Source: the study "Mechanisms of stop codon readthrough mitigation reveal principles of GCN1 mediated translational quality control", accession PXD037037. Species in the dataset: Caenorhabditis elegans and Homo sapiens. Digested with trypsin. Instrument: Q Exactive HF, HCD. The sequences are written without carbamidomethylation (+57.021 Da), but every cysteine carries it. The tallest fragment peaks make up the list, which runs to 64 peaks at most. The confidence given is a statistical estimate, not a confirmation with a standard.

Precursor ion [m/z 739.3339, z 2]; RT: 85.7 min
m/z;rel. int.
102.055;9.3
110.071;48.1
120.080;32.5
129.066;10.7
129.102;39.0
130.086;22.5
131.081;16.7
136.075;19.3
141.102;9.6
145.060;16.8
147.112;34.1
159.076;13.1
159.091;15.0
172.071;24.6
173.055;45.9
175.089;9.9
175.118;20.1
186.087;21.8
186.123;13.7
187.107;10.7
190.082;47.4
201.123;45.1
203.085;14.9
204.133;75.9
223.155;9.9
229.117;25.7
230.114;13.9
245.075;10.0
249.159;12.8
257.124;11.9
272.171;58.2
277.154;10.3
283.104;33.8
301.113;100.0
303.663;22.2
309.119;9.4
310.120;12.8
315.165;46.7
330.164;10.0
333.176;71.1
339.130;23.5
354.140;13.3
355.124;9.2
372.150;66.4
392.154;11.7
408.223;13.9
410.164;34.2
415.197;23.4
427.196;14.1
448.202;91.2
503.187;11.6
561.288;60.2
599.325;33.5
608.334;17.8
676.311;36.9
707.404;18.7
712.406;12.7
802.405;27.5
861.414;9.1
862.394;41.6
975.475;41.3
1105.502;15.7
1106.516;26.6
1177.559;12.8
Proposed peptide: DGQAMLWDLN[Deamidated]EGK (very high)
Modifications: deamidation on N10
Elemental formula: C63H96N16O23S
Calculated monoisotopic mass: 1476.6555 Da
Matched intensity: 64%
Bonds covered: 11 of 12
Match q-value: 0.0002
Assignments: imm. E = 102.055; y1-H2O = 129.102; y1-NH3 = 130.086; a2 = 145.060; y1 = 147.112; imm. W = 159.091; b2 = 173.055; int(AM-CO) = 175.089; int(GQ) = 186.087; y2-H2O = 186.123; y2-NH3 = 187.107; int(DL-CO) = 201.123; int(AM) = 203.085; y2 = 204.133; int(DL) = 229.117; int(N[Deamidated]E) = 245.075; int(GQA) = 257.124; b3-H2O = 283.104; b3 = 301.113; y3-H2O = 315.165; y3 = 333.176; b4-H2O = 354.140; b4-NH3 = 355.124; b4 = 372.150; int(LWD) = 415.197; y4 = 448.202; b5 = 503.187; y5 = 561.288; y6 = 676.311; y7 = 862.394; y8 = 975.475; y9 = 1106.516; y10 = 1177.559